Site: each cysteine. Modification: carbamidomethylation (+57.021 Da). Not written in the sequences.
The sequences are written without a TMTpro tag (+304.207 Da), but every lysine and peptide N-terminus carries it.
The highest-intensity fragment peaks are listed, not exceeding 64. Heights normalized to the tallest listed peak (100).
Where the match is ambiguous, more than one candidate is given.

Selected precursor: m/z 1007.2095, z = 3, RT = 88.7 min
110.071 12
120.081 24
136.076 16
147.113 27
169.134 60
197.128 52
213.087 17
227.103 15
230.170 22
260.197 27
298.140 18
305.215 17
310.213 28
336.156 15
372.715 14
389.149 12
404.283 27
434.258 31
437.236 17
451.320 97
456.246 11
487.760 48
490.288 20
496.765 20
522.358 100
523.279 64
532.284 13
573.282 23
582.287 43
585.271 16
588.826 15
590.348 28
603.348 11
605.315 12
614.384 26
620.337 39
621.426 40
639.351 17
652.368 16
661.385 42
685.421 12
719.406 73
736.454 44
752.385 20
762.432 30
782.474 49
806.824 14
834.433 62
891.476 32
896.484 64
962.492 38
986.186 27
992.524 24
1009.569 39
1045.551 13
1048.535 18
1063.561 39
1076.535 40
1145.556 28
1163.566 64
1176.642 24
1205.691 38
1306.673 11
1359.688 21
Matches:
* EWVDQNSPVLLNDPVLCDVAK (firm)
Mods: only the fixed ones
Calculated mass: 3018.5982 Da
Share of listed intensity explained: 54%
Cleavages seen: 15 of 20
Order taken from the database: P8-V9, L10-D13, P14-V15
Ion assignments:
110.071 12 unknown
120.081 24 unknown
136.076 16 unknown
147.113 27 unknown
169.134 60 internal-PV-CO
197.128 52 internal-PV
213.087 17 internal-DP
227.103 15 unknown
230.170 22 unknown
260.197 27 unknown
298.140 18 unknown
305.215 17 tag ion
310.213 28 internal-PVL
336.156 15 unknown
372.715 14 unknown
389.149 12 internal-LCD
404.283 27 unknown
434.258 31 b1
437.236 17 unknown
451.320 97 y1
456.246 11 internal-LLND
487.760 48 unknown
490.288 20 unknown
496.765 20 unknown
522.358 100 y2
523.279 64 unknown
532.284 13 unknown
573.282 23 unknown
582.287 43 unknown
585.271 16 internal-PVLCD
588.826 15 unknown
590.348 28 unknown
603.348 11 y8++
605.315 12 unknown
614.384 26 unknown
620.337 39 b2
621.426 40 y3
639.351 17 unknown
652.368 16 internal-PVLLND
661.385 42 unknown
685.421 12 unknown
719.406 73 b3
736.454 44 y4
752.385 20 unknown
762.432 30 unknown
782.474 49 unknown
806.824 14 unknown
834.433 62 b4
891.476 32 unknown
896.484 64 y5
962.492 38 b5
986.186 27 unknown
992.524 24 unknown
1009.569 39 y6
1045.551 13 unknown
1048.535 18 a6
1063.561 39 unknown
1076.535 40 b6
1145.556 28 b7-H2O
1163.566 64 b7
1176.642 24 unknown
1205.691 38 y8
1306.673 11 unknown
1359.688 21 b9

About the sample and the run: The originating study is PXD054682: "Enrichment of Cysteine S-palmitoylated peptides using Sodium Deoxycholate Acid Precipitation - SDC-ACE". Species listed for the study: Acyrthosiphon pisum and Mus musculus. Recorded for this sample: material: tissue membrane protein fraction (pooled TMT mix of six tissues); tmt channels: kidney, heart, brain, liver, brown adipose tissue, white adipose tissue (2 replicates each), tissue mixture; extract: SDC-ACE enriched de-palmitoylated peptides; method: TMTpro labelling, high pH RP fractionation, Orbitrap Exploris 480, HCD; fraction: high pH fraction 05. The proteins were cleaved with trypsin. The peptide ions were fragmented by HCD.